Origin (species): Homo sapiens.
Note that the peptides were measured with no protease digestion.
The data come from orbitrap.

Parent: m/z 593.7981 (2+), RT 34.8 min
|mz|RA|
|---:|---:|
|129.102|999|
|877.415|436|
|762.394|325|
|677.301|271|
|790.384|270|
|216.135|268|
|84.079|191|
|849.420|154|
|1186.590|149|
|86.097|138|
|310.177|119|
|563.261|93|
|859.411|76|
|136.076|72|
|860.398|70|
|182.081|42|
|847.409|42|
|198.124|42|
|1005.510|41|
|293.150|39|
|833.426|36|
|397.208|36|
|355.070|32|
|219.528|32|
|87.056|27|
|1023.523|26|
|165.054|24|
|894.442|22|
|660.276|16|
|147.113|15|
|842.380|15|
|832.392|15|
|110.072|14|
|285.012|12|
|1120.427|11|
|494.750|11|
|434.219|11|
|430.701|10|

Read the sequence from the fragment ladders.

Neutral precursor mass: 1185.582 Da, from m/z 593.7981 at charge 2+.

y ladder, read from the C-terminal end, beginning with water plus a proton (19.018):
y1 182.081: +163.063 = Y
y2 310.177: +128.096 = K
y3 397.208: +87.031 = S
From the last y ion up to MH+: 789.38 = residues left unassigned

b ions read from the N-terminal end; the starting point is a proton (1.007):
b(n) 434.219: +433.212 = residues left unassigned
b(n) 563.261: +129.042 = E
b(n) 677.301: +114.040 = N
b(n) 790.384: +113.083 = L/I
b(n) 877.415: +87.031 = S
b(n) 1005.510: +128.095 = K
Delta (MH+ - H2O - last b): 163.07 = Y

Sequence with mass gaps: {433.212}ENLSKY. L is written for L/I.

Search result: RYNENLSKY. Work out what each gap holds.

433.212 = RYN (calculated 433.207)
Total: 1185.578 Da calculated, 1185.582 Da from the precursor.

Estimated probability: 99%
Interpreted peaks: 86.097 [imm. L/I]; 87.056 [imm. N]; 136.076 [imm. Y]; 182.081 [y1]; 198.124 [int SK-H2O]; 216.135 [int SK]; 293.150 [y2-NH3]; 310.177 [y2]; 397.208 [y3]; 430.701 [b7-NH3²⁺]; 434.219 [b3]; 494.750 [b8-NH3²⁺]; 563.261 [b4]; 660.276 [b5-NH3]; 677.301 [b5]; 762.394 [a6]; 790.384 [b6]; 849.420 [a7]; 859.411 [b7-H2O]; 860.398 [b7-NH3]; 877.415 [b7]; 1005.510 [b8]; 1186.590 [parent]